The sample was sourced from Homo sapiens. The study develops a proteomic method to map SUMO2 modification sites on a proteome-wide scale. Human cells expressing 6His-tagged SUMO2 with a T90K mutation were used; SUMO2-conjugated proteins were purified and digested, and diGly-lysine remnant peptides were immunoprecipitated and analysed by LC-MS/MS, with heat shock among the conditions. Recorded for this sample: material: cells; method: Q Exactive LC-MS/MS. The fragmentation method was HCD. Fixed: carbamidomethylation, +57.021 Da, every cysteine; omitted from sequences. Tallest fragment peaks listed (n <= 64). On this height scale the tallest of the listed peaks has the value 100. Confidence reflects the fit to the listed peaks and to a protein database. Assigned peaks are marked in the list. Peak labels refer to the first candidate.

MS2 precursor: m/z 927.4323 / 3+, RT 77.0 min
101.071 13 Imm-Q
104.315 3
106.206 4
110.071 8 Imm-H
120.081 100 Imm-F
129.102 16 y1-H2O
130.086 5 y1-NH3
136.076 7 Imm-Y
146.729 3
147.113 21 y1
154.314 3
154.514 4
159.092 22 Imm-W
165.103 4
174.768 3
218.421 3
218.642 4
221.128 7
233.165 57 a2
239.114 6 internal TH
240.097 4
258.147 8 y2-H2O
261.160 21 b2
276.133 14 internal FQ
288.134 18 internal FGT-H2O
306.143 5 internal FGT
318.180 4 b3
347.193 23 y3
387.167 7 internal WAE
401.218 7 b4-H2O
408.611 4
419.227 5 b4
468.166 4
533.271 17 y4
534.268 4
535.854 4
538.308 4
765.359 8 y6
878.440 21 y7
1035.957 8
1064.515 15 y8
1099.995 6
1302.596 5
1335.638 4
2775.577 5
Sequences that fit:
  LFGTFQQFGSSYDTHWITMWAEK | fairly high
Chemical formula: C131H178N30O36S
Protein match: Ubiquitin carboxyl-terminal hydrolase 34 (USP34, Q70CQ2)
Species: Homo sapiens
Measured neutral mass: 2779.275 Da